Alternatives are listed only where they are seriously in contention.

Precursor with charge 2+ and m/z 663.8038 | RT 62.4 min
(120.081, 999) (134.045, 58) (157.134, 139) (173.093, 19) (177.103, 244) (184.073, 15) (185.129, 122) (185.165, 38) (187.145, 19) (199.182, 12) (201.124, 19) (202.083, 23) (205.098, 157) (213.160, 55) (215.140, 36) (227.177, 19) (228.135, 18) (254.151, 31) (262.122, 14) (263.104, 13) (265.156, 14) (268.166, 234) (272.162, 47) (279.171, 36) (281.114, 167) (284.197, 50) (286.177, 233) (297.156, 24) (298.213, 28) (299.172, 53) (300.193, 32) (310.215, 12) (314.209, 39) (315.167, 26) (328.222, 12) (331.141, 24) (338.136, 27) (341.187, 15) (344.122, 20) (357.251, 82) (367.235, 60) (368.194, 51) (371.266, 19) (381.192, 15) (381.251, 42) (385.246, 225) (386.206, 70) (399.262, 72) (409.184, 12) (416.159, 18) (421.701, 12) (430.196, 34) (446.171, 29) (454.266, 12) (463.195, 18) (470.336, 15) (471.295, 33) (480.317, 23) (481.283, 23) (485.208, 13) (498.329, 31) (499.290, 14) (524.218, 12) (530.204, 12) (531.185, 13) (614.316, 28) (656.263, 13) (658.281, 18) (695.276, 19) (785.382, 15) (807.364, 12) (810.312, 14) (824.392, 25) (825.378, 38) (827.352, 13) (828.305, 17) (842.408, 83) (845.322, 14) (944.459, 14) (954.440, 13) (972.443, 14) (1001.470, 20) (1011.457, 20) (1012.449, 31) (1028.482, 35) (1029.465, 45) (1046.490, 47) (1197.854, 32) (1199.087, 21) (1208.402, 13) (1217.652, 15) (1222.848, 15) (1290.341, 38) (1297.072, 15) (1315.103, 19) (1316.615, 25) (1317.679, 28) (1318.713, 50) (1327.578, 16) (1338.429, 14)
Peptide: ALNSLDGNGFGFD, 0.99
Calculated mass: 1325.5888 Da | Precursor mass error: +3.2 ppm | Explained intensity: 56% | Bond coverage: 11 of 12
Peak assignments:
imm(F)	120.081
y1	134.045
a2	157.134
internal GF-CO	177.103
internal NS-H2O	184.073
b2	185.129
internal SL	201.124
internal NS	202.083
internal GF	205.098
internal LN	228.135
internal GFG	262.122
y2-H2O	263.104
y2	281.114
internal LNS-H2O	297.156
b3	299.172
internal LNS	315.167
y3	338.136
internal DGNG	344.122
b4-H2O	368.194
b4	386.206
internal NSLD	430.196
a5	471.295
b5-H2O	481.283
y4	485.208
b5	499.290
y5-H2O	524.218
b6	614.316
y6	656.263
y7-H2O	695.276
b8	785.382
y8-H2O	810.312
b9-H2O	824.392
b9-NH3	825.378
b9	842.408
b10-NH3	972.443
b11-H2O	1028.482
b11-NH3	1029.465
b11	1046.490

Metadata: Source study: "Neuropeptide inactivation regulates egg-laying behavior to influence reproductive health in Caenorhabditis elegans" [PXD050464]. The sample comes from Caenorhabditis elegans. Sample details: material: whole worms (adult hermaphrodites); time: day 2 adult; extract: acidified methanol, hexane delipidated, size-exclusion >700 Da, C18 desalted (endogenous peptides). The peptides were analyzed without enzymatic digestion. For these measurements the instrument was Q Exactive.